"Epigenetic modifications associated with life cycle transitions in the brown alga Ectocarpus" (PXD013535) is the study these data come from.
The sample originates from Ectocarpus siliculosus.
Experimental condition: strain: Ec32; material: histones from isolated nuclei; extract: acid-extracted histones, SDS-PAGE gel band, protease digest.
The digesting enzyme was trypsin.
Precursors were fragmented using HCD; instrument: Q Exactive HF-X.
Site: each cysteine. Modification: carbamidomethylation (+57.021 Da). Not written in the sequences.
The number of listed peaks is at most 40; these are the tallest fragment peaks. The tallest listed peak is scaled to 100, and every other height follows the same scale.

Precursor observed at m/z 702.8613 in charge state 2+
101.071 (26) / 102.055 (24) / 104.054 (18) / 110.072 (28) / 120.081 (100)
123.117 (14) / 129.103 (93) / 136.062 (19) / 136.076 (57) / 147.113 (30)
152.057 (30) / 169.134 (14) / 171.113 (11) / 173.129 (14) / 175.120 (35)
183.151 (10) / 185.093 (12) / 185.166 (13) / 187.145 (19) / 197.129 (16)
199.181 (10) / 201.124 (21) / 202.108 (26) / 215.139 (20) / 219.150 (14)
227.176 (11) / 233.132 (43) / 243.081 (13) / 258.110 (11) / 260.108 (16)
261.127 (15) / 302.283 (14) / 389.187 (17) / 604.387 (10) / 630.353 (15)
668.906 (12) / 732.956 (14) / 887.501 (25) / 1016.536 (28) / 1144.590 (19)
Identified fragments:
* 101.071 = imm Q
* 102.055 = imm E
* 104.054 = imm M
* 175.120 = y1
* 197.129 = b2-CH4SO
* 233.132 = a2
* 261.127 = b2
* 389.187 = b3
* 630.353 = y6
* 887.501 = y9
* 1016.536 = y10
* 1144.590 = y11
Putative peptide: M(ox)LQESVAAELAAR
Est. probability: 0.90
Explained intensity: 30%
Bond coverage: 5 of 12
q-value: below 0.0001
Source protein: ATP synthase gamma chain, chloroplastic (ATP, D8LBF0)
Measured neutral mass: 1403.708 Da
Stretches of unproven order: M1-L2, S5-A7, A8-A12